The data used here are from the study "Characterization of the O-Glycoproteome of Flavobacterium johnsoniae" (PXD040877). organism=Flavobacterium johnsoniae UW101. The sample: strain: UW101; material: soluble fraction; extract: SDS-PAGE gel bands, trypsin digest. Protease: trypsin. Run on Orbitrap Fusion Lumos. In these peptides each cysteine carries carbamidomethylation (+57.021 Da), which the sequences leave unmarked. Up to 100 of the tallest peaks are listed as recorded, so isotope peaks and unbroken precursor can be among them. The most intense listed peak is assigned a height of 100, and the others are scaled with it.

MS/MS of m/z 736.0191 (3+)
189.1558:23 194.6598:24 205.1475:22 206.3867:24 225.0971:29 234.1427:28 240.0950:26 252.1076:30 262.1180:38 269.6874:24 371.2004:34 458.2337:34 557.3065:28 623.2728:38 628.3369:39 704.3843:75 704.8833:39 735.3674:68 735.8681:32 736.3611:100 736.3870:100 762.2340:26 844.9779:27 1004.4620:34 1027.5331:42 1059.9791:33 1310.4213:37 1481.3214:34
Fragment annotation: 234.1427 -> y(2) +SK; 371.2004 -> y(3) +H; 458.2337 -> y(4) +S; 557.3065 -> y(5) +V; 628.3369 -> y(6) +A; 1004.4620 -> y(9) +FND
Suggested sequence: LKFNYYSQSAFNDAVSHSK (prob. 90%)
Modified residues: none | Calculated mass: 2205.0491 Da | From protein: SusC-like TonB-dependent receptor (Fjoh_4095, A5FCH0) | Residues: 251-269 | Precursor neutral mass: 2205.035 Da